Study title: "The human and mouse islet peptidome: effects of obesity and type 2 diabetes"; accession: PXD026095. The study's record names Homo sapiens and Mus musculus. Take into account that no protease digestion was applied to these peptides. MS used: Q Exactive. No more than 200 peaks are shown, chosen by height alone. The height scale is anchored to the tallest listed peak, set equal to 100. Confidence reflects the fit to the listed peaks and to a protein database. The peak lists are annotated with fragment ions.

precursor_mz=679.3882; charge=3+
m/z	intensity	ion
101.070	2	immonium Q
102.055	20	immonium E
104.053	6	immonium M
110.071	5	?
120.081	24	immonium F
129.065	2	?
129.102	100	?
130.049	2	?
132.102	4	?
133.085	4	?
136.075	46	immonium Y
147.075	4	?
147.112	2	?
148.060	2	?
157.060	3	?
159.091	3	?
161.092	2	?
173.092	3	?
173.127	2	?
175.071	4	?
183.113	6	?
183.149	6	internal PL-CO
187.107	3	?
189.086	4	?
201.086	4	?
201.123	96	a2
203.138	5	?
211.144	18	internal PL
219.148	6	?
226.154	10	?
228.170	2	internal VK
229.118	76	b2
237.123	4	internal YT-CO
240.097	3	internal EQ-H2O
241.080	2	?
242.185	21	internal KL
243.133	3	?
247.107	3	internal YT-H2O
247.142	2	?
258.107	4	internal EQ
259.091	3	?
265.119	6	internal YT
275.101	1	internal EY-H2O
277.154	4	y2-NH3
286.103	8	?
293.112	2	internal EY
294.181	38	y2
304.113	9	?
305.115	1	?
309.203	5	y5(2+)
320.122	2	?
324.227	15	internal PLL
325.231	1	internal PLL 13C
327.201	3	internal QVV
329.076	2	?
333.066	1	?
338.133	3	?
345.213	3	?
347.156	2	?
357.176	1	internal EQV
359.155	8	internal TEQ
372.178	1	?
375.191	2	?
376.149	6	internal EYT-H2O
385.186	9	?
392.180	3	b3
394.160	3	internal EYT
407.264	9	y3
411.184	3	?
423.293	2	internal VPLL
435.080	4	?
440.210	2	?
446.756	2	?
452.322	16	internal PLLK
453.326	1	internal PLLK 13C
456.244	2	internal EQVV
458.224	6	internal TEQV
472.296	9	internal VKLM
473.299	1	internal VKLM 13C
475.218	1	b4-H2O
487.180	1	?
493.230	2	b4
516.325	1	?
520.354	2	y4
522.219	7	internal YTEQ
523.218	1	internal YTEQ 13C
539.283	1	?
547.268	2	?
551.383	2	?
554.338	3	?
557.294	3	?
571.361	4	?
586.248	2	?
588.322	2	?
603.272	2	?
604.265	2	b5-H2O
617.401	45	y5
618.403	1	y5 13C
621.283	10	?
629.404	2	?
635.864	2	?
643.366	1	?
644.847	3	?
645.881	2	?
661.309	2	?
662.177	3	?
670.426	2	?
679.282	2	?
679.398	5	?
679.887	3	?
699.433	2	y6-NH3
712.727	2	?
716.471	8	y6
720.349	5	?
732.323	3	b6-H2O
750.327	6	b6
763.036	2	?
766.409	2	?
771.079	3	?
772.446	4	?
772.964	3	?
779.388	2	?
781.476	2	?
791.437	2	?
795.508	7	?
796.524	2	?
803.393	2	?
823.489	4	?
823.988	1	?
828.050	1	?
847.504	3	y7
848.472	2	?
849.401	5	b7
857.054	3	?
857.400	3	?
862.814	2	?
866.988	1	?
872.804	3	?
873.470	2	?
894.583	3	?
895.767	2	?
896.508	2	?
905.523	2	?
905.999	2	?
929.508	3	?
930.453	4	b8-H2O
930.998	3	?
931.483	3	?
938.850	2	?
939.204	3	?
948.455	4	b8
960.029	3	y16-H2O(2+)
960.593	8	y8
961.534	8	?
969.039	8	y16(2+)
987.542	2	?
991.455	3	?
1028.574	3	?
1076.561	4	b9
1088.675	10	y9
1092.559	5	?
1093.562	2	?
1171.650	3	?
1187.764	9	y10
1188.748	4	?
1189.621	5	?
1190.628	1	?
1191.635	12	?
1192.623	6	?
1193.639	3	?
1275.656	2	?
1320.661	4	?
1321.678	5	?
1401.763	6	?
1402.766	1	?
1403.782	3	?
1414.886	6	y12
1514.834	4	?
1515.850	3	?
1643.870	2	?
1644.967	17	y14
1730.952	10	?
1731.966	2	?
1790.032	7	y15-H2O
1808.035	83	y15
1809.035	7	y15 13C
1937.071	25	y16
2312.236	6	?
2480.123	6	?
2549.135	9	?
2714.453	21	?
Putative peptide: VEYTEQVVKLMVPLLKF
Confidence: 99%
Next best: none in contention
Error: -0.0 ppm; Matched intensity: 59%; Precursor neutral mass: 2035.143 Da; Stretches of unproven order: K16-F17